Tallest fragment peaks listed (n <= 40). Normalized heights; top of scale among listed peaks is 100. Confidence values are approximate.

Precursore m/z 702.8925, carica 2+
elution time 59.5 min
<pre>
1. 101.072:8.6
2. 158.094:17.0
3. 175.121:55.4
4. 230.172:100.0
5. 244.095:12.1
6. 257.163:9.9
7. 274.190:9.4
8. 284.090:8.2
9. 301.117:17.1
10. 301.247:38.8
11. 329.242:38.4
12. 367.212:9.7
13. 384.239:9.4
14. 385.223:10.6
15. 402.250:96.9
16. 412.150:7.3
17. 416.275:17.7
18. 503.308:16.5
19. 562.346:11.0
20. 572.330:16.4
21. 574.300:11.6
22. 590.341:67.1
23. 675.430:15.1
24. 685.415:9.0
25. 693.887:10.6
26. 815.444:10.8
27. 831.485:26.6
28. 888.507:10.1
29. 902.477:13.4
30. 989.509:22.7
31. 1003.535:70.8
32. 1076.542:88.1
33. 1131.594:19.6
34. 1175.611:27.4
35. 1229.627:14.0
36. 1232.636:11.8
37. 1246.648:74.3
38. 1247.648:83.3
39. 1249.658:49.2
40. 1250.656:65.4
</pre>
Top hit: [+229.1629]-VSSSIQGDQVR - almost certain, 99%
Modifications: a TMT 6/10/11-plex tag on the N-terminus
Molecular formula: C55[13C]4H102N17[15N]O21
Precursor mass error: +9.5 ppm
Matched intensity: 70%
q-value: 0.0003
Protein: Nucleotide-binding protein Dhaf_3127 (Dhaf_3127, B8G089)
Protein's organism: Desulfitobacterium hafniense
Residues the ladder does not order: I5-Q6
Interpreted peaks: y(1) = 175.121, y(2) = 274.190, y(3) = 402.250, y(5) = 574.300, y(7) = 815.444, y(8) = 902.477, y(9) = 989.509, y(10) = 1076.542, b(1) = 329.242, b(2) = 416.275, b(3) = 503.308, b(4) = 590.341, b(6) = 831.485, b(7) = 888.507, b(8) = 1003.535, b(9) = 1131.594, y(1)-NH3 = 158.094, y(2)-NH3 = 257.163, y(3)-H2O = 384.239, y(3)-NH3 = 385.223, b(4)-H2O = 572.330, b(5)-H2O = 685.415, a(1) = 301.247, a(4) = 562.346, parent-H2O^2 = 693.887, int(DQ) = 244.095, int(QGD) = 301.117, imm. Q = 101.072, cleaved tag = 230.172

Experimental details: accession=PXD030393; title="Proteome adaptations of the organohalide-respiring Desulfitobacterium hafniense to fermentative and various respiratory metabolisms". organism=Desulfitobacterium hafniense DCB-2. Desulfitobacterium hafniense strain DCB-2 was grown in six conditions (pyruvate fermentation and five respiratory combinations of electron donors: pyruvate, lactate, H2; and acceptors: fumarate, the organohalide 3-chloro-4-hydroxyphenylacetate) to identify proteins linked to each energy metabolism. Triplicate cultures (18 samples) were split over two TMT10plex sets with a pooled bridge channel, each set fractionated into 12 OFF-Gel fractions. Recorded for this sample: strain: DCB-2; material: cells; extract: OFF-Gel peptide fraction; fraction: 05. The peptides result from digestion with trypsin. Run on Orbitrap Fusion Lumos, fragmented with HCD.